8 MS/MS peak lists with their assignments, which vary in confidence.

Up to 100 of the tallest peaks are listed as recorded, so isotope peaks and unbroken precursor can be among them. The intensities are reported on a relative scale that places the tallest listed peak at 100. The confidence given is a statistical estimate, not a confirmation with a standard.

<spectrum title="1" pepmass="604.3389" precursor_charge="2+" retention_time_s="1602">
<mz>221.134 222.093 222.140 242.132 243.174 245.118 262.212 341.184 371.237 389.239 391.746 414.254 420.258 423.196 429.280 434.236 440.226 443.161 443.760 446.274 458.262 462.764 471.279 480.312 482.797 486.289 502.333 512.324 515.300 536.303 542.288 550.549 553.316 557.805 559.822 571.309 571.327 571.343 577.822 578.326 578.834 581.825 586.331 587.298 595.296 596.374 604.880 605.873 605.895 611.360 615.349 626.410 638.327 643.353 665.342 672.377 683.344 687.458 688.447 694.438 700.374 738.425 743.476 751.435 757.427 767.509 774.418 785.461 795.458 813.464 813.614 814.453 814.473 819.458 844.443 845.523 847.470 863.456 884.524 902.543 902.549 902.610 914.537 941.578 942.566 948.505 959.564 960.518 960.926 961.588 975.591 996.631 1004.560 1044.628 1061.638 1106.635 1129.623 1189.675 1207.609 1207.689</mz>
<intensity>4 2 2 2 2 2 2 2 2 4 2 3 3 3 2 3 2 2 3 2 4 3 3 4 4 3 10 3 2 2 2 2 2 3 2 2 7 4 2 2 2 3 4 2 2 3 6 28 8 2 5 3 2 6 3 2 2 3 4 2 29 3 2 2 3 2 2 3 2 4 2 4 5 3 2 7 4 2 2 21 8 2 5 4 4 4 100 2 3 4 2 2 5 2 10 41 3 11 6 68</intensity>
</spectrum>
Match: TFGGGTK[Carbamidomethyl]LEIK, probability 75%
Neutral mass: 1206.663 Da
Fragment annotation: 221.134 a2 | 243.174 y2-NH3 | 371.237 y3-H2O | 389.239 y3 | 414.254 y7-H2O^2+ | 471.279 y9-H2O^2+ | 502.333 y4 | 687.458 y5 | 819.458 b8 | 845.523 y7 | 884.524 y8-H2O | 902.543 y8 | 948.505 b9 | 959.564 y9 | 1106.635 y10 | 1207.689 prec

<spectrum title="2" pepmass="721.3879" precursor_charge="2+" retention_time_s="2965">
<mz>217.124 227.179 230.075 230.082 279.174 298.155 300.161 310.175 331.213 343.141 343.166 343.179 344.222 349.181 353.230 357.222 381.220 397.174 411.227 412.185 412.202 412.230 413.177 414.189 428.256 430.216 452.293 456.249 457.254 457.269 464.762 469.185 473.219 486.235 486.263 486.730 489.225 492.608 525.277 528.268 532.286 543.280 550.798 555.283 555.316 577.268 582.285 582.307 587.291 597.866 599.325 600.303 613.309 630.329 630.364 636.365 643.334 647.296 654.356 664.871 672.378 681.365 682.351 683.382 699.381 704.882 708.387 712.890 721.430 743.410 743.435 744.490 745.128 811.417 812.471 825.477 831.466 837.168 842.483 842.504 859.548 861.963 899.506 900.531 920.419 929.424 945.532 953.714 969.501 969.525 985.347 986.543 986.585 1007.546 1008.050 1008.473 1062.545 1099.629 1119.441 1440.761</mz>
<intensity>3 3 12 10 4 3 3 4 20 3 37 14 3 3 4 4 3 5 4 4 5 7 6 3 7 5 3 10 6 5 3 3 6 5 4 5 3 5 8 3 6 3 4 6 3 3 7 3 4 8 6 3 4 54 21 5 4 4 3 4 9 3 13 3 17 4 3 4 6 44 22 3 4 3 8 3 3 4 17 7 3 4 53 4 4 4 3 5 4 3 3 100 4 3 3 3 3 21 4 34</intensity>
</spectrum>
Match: NN[Deamidated]LISGVIPSDVGR, probability 55%; alternatively N[Deamidated]NLISGVIPSDVGR, probability 45%
Positional isomers that this scan does not fully resolve.
Neutral mass: 1440.761 Da
Fragment annotation (best match): 227.179 internal LI | 230.075 b2 | 331.213 y3 | 343.166 b3 | 428.256 a4 | 456.249 b4 | 457.254 b4 isotope | 525.277 b5-H2O | 543.280 b5 | 582.285 b6-H2O | 600.303 b6 | 613.309 y6-NH3 | 630.329 y6 | 681.365 b7-H2O | 682.351 b7-NH3 | 699.381 b7 | 712.890 prec-NH3^2+ | 743.410 y7 | 812.471 b8 | 842.483 y8 | 899.506 y9 | 969.501 y10-NH3 | 986.543 y10 | 1099.629 y11

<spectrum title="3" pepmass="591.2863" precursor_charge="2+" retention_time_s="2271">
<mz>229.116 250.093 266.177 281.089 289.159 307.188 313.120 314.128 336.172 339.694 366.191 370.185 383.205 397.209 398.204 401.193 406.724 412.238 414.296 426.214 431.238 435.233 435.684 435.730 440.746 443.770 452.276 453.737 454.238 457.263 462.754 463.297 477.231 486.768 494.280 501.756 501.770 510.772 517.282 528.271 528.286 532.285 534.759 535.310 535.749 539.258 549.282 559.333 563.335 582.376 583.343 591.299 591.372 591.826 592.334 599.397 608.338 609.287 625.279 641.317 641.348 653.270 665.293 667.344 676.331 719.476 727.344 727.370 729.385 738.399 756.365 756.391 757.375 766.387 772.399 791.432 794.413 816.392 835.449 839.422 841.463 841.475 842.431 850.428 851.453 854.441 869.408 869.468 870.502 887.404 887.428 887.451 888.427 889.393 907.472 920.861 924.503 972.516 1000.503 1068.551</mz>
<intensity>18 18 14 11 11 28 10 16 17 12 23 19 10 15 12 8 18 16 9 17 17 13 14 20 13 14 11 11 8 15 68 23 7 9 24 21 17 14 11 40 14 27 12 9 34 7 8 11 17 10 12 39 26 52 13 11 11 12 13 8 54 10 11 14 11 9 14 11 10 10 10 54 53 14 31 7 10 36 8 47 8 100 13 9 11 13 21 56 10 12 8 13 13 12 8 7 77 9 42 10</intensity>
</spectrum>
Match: IDHKFDLMY, probability 98%
Modified residues: none
Matched intensity: 17%
Neutral mass: 1180.558 Da
Fragment annotation: 229.116 b2 | 313.120 y2 | 426.214 y3 | 435.233 b7^2+ | 477.231 y7^2+ | 494.280 b4 | 534.759 y8^2+ | 641.348 b5 | 756.365 b6 | 816.392 y6 | 841.463 a7 | 851.453 b7-H2O | 869.468 b7 | 1000.503 b8

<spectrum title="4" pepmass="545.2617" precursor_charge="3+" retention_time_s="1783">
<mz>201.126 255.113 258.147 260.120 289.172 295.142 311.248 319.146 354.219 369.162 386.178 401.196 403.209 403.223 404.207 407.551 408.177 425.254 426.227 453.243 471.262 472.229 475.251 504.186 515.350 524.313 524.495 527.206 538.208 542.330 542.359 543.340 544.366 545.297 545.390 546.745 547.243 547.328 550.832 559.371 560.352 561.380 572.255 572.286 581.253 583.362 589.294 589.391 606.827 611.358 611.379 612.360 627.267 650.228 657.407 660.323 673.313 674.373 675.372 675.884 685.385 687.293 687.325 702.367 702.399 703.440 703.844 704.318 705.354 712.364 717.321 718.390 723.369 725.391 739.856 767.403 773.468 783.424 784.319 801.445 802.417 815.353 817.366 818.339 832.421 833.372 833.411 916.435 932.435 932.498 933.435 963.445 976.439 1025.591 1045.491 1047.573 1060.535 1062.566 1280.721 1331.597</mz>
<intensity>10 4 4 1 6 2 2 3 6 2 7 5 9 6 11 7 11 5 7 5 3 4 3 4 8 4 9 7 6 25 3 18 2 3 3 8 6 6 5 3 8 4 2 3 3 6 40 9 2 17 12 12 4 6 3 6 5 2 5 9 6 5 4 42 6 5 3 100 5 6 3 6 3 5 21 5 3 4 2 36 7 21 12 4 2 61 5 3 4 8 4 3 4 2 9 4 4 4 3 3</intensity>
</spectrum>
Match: KGVASVC[Carbamidomethyl]VEDWNNR, probability 99%
Modified residues: carbamidomethylation on C7
Matched intensity: 49%
Neutral mass: 1632.763 Da
Fragment annotation: 258.147 internal VAS | 295.142 y4^2+ | 386.178 y3-NH3 | 403.209 y3 | 408.177 y6-H2O^2+ | 425.254 b5-H2O | 426.227 b5-NH3 | 524.313 b6-H2O | 538.208 y8-NH3^2+ | 542.330 b6 | 572.255 y4-NH3 | 589.294 y4 | 673.313 b12^2+ | 674.373 a7 | 687.293 y5-NH3 | 702.367 b7 | 704.318 y5 | 783.424 b8-H2O | 801.445 b8 | 815.353 y6-H2O | 833.372 y6 | 932.435 y7 | 1045.491 b10 | 1331.597 y11-H2O

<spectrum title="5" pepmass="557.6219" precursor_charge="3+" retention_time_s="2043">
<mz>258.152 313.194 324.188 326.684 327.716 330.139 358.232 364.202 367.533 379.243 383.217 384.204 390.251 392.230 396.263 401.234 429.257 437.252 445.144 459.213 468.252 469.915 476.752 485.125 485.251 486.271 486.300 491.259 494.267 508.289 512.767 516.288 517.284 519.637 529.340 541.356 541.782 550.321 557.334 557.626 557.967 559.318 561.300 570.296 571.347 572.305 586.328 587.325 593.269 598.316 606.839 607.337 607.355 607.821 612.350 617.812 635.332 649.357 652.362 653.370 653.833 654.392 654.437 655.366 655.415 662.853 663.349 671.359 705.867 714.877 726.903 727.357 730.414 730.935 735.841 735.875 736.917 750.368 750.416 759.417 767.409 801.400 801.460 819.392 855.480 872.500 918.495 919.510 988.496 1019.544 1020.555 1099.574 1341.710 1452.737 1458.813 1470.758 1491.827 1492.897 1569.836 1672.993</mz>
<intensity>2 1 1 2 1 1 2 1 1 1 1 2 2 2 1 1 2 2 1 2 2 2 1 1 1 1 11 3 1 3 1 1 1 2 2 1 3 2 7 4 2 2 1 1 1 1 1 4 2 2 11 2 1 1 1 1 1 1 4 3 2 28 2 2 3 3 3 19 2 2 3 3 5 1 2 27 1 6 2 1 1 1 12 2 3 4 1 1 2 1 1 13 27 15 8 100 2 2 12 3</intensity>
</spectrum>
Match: TVEEIFK[Carbamidomethyl]DYSARR, probability 75%
Neutral mass: 1669.844 Da
Fragment annotation: 326.684 y5^2+ | 384.204 y6^2+ | 459.213 b4 | 468.252 y7-NH3^2+ | 476.752 y7^2+ | 541.782 y8-NH3^2+ | 557.626 prec^3+ | 572.305 b5 | 598.316 y9-NH3^2+ | 606.839 y9^2+ | 607.337 y9^2+ isotope | 635.332 y5-NH3 | 652.362 y5 | 653.370 y5 isotope | 662.853 y10-NH3^2+ | 663.349 y10-NH3^2+ isotope | 671.359 y10^2+ | 727.357 y11-NH3^2+ | 735.875 y11^2+ | 750.368 y6-NH3 | 1099.574 y8 | 1341.710 y10 | 1452.737 y11-H2O | 1470.758 y11 | 1569.836 y12

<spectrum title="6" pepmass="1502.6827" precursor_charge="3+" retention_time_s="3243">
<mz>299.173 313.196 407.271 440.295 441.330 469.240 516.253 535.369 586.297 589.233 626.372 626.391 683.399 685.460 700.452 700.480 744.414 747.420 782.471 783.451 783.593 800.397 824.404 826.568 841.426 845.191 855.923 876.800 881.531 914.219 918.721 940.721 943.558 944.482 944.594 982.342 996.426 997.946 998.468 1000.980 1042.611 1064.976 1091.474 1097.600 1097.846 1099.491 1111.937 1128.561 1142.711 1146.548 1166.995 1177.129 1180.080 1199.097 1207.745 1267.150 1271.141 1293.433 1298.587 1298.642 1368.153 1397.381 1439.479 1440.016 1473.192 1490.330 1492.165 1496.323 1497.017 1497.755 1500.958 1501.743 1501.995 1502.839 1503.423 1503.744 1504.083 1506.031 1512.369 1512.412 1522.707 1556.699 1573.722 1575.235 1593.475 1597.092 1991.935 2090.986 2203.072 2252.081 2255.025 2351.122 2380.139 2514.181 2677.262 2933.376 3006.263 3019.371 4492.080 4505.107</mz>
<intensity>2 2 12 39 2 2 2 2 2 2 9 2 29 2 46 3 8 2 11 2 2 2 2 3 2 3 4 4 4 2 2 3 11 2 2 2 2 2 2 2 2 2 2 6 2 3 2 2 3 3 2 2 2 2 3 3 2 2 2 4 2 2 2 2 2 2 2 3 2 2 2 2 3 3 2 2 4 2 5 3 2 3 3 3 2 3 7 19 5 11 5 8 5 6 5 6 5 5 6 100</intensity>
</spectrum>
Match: LFALNGQPNEEDEDPLESESSIVYDDEEENSEVVGWPPVK with an M+1 precursor, probability 80%; alternatively LFALNGQPN[Deamidated]EEDEDPLESESSIVYDDEEENSEVVGWPPVK, probability 10%
Source protein: Auxin-responsive protein IAA29 (IAA29, Q93WC4)
Position in protein: 63-102
Neutral mass: 4505.026 Da (M+1 peak)
Fragment annotation (best match): 299.173 internal ALN | 440.295 y4 | 626.372 y5 | 683.399 y6 | 744.414 b7 | 782.471 y7 | 881.531 y8 | 1097.600 y10 | 1496.323 prec-H2O^3+ | 1991.935 y17 | 2090.986 y18 | 2514.181 b23 | 2677.262 b24 | 2933.376 y26 | 3019.371 b27-NH3 | 4505.107 prec

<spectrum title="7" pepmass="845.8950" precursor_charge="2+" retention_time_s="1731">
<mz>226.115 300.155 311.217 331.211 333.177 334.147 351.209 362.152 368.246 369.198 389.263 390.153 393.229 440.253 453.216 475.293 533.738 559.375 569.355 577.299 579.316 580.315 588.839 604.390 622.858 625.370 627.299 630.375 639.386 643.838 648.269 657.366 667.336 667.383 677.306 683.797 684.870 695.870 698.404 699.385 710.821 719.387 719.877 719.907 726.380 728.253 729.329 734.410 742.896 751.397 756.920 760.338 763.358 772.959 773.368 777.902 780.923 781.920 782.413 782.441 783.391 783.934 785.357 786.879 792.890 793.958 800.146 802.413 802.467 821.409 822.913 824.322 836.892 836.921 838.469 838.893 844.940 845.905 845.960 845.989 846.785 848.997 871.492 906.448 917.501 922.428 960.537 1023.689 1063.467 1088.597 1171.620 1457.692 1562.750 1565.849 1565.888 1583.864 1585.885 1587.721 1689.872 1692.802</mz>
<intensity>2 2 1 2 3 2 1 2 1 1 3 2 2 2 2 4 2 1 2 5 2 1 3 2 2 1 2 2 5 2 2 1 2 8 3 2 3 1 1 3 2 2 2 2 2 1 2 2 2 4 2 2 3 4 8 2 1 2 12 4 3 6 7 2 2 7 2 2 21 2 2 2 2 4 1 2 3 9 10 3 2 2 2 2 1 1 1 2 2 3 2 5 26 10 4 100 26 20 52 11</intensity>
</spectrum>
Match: unidentified
Neutral mass: 1689.775 Da

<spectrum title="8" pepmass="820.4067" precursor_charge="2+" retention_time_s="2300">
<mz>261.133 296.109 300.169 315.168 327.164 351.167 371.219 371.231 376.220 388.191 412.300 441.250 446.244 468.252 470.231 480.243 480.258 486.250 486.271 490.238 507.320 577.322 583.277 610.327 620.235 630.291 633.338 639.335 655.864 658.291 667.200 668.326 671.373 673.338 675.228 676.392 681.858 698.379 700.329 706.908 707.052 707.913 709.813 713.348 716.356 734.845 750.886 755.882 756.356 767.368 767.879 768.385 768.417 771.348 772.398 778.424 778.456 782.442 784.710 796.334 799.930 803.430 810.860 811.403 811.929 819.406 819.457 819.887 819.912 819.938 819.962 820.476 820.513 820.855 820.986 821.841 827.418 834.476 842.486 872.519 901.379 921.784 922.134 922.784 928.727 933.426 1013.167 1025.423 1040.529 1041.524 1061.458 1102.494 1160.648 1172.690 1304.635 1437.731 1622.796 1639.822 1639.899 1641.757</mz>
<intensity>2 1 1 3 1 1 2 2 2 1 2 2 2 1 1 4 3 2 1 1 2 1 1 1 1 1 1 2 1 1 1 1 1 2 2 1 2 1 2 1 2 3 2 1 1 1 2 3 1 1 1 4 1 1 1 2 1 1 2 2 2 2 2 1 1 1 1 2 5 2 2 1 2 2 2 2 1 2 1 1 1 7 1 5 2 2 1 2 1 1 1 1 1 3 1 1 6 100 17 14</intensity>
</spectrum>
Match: unidentified
Neutral mass: 1638.799 Da

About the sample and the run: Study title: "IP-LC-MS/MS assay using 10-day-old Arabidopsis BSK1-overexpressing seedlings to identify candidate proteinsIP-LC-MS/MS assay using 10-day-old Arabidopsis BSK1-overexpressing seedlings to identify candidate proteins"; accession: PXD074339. In terms of species, the sample is from Arabidopsis thaliana. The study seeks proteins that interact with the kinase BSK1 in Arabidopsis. Conditions of this sample: material: seedlings; time: 10 days; extract: anti-GFP immunoprecipitation. The proteins were cleaved with trypsin. Fragment spectra were generated by CID and measured on timsTOF Pro.